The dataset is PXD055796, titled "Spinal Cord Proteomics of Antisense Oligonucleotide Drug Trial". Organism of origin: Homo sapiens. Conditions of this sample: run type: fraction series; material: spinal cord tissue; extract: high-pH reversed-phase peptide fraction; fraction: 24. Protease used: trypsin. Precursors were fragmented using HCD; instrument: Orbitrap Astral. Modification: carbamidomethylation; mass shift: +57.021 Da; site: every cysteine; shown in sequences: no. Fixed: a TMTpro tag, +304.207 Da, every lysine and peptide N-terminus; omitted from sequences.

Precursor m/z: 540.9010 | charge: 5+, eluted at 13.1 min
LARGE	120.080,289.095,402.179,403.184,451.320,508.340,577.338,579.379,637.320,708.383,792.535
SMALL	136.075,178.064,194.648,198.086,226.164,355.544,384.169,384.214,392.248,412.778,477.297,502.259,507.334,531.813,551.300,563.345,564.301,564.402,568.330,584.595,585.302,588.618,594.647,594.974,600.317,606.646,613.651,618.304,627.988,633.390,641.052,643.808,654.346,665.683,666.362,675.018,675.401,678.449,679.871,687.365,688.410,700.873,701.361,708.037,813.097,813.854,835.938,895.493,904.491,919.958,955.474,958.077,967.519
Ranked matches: no confident match